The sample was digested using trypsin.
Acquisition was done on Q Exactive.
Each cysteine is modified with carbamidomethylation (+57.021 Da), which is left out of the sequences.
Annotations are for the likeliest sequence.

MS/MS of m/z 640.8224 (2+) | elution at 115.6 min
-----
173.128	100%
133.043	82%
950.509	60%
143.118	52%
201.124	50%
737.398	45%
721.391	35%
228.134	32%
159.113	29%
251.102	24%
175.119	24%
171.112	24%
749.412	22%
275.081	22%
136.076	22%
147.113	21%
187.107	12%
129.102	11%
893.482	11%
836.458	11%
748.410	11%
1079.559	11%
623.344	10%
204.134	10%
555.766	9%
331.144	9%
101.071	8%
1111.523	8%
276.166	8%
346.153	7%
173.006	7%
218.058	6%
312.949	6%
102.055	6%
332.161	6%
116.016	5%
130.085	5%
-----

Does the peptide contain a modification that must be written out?
Negative.

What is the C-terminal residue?
Arginine [R].

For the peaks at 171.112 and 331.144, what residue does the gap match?
Gap 160.032: cysteine (C) with carbamidomethylation, residue mass 160.031.

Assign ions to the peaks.
ion	m/z
y1 +R	175.119
y2 +T	276.166
y5 +SFI	623.344
y6 +N	737.398
y7 +V	836.458
y8 +G	893.482
y9 +G	950.509
y10++ +C	555.766
b2 +GL	171.112
b3 +C	331.144
a2	143.118
int CGG	275.081
immonium C(cam)	133.043

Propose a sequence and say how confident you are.
GLCGGVNSFITR, very strong, 99%

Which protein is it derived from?
ATP synthase subunit gamma, mitochondrial (THAPSDRAFT_5026, B8C1R6, Thalassiosira pseudonana), residues 81 to 92.